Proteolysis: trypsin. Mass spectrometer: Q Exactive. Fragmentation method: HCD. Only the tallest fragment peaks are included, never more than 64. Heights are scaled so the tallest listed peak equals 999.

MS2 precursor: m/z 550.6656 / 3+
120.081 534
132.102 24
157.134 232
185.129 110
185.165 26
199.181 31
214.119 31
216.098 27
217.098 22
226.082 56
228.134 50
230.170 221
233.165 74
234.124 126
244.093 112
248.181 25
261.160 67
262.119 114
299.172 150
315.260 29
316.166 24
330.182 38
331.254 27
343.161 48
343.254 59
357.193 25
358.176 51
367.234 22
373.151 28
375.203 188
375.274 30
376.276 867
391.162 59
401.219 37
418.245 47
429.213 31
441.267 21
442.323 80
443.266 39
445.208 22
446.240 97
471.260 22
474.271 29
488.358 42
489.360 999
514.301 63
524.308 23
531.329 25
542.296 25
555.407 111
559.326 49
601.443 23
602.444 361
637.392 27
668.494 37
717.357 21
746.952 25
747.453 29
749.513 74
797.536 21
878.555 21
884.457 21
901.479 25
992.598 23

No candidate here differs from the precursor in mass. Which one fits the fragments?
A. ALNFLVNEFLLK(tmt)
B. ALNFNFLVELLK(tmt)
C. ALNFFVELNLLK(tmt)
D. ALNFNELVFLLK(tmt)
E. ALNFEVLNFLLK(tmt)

Answer: A

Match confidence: 99%
Fragment ions: 489.36 = y2 | 376.28 = y1 | 120.08 = immonium F | 602.44 = y3 | 157.13 = a2 | 230.17 = intact tag | 375.20 = LNF internal | 299.17 = b3 | 234.12 = NF-28 internal | 262.12 = NF internal | 244.09 = NE internal | 185.13 = b2 | 446.24 = b4 | 749.51 = y4 | 233.17 = FL-28 internal | 261.16 = FL internal | 391.16 = NEF internal | 226.08 = NE-18 internal | 228.13 = LN internal | 559.33 = b5 | 343.16 = VNE internal | 418.25 = a4 | 429.21 = b4-17 | 214.12 = VN internal | 474.27 = NFLV internal | 373.15 = NEF-18 internal | 216.10 = NE-28 internal | 531.33 = a5 | 901.48 = b8 | 542.30 = b5-17 | 992.60 = y6 | 884.46 = b8-17 | 878.56 = y5